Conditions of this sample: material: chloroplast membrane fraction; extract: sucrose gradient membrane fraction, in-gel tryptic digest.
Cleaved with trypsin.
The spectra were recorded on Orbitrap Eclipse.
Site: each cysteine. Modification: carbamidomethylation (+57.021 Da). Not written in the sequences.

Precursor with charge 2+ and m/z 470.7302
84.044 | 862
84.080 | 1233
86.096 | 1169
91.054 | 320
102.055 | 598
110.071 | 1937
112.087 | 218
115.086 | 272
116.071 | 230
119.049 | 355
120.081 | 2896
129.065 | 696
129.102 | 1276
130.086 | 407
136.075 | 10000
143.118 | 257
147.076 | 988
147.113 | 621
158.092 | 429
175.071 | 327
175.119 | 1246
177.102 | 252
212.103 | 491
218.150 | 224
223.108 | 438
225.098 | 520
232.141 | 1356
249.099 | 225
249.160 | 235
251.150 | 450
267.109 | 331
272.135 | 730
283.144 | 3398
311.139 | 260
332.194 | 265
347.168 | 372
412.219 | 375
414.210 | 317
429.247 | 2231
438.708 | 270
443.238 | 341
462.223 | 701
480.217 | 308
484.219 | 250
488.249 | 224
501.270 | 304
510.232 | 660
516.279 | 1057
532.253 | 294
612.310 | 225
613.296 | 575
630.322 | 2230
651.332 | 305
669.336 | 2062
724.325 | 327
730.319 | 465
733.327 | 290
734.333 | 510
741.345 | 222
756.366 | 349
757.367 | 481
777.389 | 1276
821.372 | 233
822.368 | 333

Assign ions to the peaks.
84.08 immonium K-NH3; 120.08 immonium F; 129.10 y1-H2O; 130.09 y1-NH3; 136.08 immonium Y; 147.11 y1; 212.10 int(PN); 218.15 y2; 283.14 a2; 311.14 b2; 332.19 y3; 412.22 y4-NH3; 429.25 y4; 516.28 y5; 612.31 y6-H2O; 613.30 y6-NH3; 630.32 y6; 777.39 y7

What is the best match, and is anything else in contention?
* YFNSPNAK 99%

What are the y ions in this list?
y1, y2, y3, y4, y5, y6 and y7.

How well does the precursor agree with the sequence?
The m/z should be 470.7298 in theory, so the error is +0.9 ppm.